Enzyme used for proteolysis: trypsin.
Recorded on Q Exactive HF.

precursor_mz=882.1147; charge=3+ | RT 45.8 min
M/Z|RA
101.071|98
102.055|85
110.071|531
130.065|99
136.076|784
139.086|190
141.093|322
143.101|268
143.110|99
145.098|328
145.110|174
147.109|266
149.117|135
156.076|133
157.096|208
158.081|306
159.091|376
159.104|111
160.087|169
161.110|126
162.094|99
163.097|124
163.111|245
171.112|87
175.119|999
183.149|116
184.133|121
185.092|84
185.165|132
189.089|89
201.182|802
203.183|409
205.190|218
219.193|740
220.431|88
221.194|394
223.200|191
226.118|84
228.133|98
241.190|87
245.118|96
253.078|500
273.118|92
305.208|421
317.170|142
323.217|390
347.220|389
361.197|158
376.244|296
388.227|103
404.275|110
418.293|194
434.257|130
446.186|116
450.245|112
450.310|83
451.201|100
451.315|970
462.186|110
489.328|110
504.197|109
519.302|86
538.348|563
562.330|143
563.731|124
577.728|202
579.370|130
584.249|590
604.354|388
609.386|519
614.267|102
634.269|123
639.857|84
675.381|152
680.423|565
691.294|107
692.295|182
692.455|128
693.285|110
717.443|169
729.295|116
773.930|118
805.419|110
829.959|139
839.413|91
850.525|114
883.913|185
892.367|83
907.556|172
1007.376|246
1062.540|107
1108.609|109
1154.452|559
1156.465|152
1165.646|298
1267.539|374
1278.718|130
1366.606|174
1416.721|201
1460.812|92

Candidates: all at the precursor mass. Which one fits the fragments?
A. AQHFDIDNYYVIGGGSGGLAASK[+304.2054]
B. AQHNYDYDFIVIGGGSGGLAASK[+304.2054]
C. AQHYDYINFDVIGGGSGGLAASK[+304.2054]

AQHNYDYDFIVIGGGSGGLAASK[+304.2054], option B. Compare the matched b and y ions: 13 for A, 21 for B and 13 for C.

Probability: 99%
Interpreted peaks:
| m/z | ion |
|---|---|
| 451.315 | y1 +K[+304.2054] |
| 538.348 | y2 +S |
| 609.386 | y3 +A |
| 680.423 | y4 +A |
| 850.525 | y6 +GL |
| 907.556 | y7 +G |
| 1108.609 | y10 +GGS |
| 1165.646 | y11 +G |
| 1278.718 | y12 +I |
| 639.857 | y12^2 |
| 451.201 | b4 |
| 614.267 | b5 +Y |
| 729.295 | b6 +D |
| 892.367 | b7 +Y |
| 1007.376 | b8 +D |
| 504.197 | b8^2 |
| 1154.452 | b9 +F |
| 577.728 | b9^2 |
| 1267.539 | b10 +I |
| 634.269 | b10^2 |
| 1366.606 | b11 +V |
| 228.133 | internal-IGG |
| 101.071 | imm. Q |
| 110.071 | imm. H |
| 136.076 | imm. Y |